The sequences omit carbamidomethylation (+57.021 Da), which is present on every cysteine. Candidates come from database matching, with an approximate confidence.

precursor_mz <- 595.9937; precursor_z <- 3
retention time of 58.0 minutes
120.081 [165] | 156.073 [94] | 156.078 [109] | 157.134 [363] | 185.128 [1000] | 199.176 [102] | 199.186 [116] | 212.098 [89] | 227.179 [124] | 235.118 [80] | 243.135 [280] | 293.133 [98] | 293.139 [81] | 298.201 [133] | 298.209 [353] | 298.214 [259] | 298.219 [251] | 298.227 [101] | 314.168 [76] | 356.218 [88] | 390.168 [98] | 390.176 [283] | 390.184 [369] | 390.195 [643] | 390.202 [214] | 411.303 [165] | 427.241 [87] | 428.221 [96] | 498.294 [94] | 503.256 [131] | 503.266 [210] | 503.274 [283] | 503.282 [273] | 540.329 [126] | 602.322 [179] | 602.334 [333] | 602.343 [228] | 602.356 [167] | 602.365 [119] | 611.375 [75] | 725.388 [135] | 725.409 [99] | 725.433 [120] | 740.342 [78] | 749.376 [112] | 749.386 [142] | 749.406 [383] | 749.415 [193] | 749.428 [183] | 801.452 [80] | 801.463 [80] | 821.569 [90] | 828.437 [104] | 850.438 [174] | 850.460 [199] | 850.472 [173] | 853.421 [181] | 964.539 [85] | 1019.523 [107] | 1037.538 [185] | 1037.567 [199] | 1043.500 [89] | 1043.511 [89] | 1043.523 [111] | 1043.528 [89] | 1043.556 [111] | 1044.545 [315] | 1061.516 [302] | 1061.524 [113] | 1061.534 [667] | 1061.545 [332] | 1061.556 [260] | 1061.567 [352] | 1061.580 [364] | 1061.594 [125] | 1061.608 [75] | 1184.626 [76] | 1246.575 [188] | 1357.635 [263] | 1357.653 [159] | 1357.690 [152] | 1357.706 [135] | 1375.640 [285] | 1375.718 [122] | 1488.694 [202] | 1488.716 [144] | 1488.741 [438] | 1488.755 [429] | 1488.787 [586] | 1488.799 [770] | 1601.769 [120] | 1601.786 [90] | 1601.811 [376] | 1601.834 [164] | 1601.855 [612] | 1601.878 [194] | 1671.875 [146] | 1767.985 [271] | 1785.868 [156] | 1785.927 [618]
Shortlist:
1. IAILEANPNTFVLPHH 99%
Modifications: none; Chemical formula: C83H128N22O22; Explained intensity: 28%; Precursor neutral mass: 1784.959 Da; Specificity: one end was not made by the enzyme; Stretches of unproven order: I1-A2, P8-N9
Fragment ions: 156.078: y1 | 293.133: y2 | 390.184: y3 | 503.274: y4 | 602.343: y5 | 749.406: y6 | 850.460: y7 | 1061.556: y9 | 1488.755: y13 | 1601.834: y14 | 185.128: b2 | 298.214: b3 | 411.303: b4 | 540.329: b5 | 611.375: b6 | 725.409: b7 | 1037.567: b10 | 1184.626: b11 | 1043.556: y9-H2O | 1044.545: y9-NH3 | 1357.653: y12-H2O | 828.437: y15-NH3++ | 157.134: a2 | 314.168: int LEA | 356.218: int ILE | 120.081: immonium F

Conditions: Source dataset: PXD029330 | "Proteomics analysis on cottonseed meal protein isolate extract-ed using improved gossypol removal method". Derived from Gossypium hirsutum. Alkaline protein extraction and acid precipitation, then 0.34 M phosphoric acid in 95% ethanol gossypol removal. Filter-based trypsin digestion. Nano-LC C18, 75 min gradient, TripleTOF 6600 data-dependent acquisition, top 30 precursors. Proteolysis: trypsin. Which instrument? TripleTOF 6600.